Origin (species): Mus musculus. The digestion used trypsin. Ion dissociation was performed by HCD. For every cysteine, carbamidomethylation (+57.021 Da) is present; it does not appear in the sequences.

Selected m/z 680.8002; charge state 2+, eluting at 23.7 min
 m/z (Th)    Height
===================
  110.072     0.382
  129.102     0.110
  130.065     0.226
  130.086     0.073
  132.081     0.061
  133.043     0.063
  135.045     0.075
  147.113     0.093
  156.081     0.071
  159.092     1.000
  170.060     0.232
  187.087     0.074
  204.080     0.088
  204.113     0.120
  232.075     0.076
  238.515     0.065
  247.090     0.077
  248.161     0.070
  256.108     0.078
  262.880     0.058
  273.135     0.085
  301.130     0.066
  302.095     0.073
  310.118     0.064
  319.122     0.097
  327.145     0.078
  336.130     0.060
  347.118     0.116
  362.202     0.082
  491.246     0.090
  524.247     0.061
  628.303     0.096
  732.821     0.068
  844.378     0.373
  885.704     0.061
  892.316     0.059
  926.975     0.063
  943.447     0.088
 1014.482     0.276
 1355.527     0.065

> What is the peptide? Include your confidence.
WCAVSEHENTK, probability 99%

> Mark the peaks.
mz,ion
110.072,imm H
129.102,y1-H2O
130.086,y1-NH3
133.043,imm C(cam)
147.113,y1
159.092,imm W
204.080,int CA-CO
232.075,int CA
248.161,y2
319.122,a2
347.118,b2
362.202,y3
491.246,y4
628.303,y5
844.378,y7
943.447,y8
1014.482,y9

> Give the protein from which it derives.
Serotransferrin (Tf, Q921I1), residues 27 to 37; it is shared, with other genes numbering 1.